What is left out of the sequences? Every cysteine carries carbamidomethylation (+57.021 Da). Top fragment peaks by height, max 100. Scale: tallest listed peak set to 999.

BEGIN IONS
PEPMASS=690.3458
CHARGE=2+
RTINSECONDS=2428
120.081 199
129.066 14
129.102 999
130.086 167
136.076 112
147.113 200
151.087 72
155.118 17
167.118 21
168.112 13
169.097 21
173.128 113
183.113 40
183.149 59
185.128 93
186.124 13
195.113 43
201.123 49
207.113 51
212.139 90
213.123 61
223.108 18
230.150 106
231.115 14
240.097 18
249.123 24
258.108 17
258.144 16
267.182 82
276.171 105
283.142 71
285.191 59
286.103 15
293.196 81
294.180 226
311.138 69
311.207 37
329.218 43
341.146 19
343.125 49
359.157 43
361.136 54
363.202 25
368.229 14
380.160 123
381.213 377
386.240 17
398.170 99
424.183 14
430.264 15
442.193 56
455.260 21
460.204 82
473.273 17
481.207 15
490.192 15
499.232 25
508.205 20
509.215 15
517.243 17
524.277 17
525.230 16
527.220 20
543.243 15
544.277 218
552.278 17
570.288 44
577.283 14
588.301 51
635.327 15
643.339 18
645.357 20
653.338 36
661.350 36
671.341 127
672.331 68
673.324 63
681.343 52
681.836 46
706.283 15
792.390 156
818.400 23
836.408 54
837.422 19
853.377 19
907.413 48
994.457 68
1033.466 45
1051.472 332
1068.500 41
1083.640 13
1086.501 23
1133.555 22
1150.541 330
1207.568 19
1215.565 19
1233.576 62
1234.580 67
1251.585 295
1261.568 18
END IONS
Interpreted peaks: 147.113 -> y1 +K, 294.180 -> y2 +F, 381.213 -> y3 +S, 544.277 -> y4 +Y, 792.390 -> y6 +TF, 907.413 -> y7 +D, 994.457 -> y8 +S, 1051.472 -> y9 +G, 1150.541 -> y10 +V, 1251.585 -> y11 +T, 230.150 -> b2 +KT, 329.218 -> b3 +V, 386.240 -> b4 +G, 473.273 -> b5 +S, 588.301 -> b6 +D, 836.408 -> b8 +TF, 1086.501 -> b10 +YS, 1233.576 -> b11 +F, 129.102 -> y1-18, 130.086 -> y1-17, 276.171 -> y2-18, 363.202 -> y3-18, 1033.466 -> y9-18, 212.139 -> b2-18, 213.123 -> b2-17, 311.207 -> b3-18, 368.229 -> b4-18, 455.260 -> b5-18, 570.288 -> b6-18, 671.341 -> b7-18, 818.400 -> b8-18, 1068.500 -> b10-18, 1215.565 -> b11-18, 681.343 -> prec-18^2, 681.836 -> prec-17^2, 173.128 -> internal-TV-28, 183.113 -> internal-TV-18, 201.123 -> internal-TV, 249.123 -> internal-TF, 258.144 -> internal-TVG, 283.142 -> internal-FY-28, 311.138 -> internal-FY, 359.157 -> internal-VGSD, 361.136 -> internal-GSDT, 380.160 -> internal-FYS-18, 398.170 -> internal-FYS, 120.081 -> imm. F, 136.076 -> imm. Y, 1234.580 -> b11 isotope
Rank 1: KTVGSDTFYSFK (confidence 99%)
Modified residues: none; Formula: C64H94N14O20; Theoretical neutral mass: 1378.6769 Da; Mass error: +0.1 ppm; Share of listed intensity explained: 78%; Backbone bonds with an ion: 10 of 11; Source protein: Kininogen-1 (KNG1, P01042); Position in protein: 64-75; Measured neutral mass: 1378.677 Da; Order not shown by the fragments: T7-F8

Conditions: In terms of species, the sample is from Homo sapiens. MS/MS fragmentation: HCD.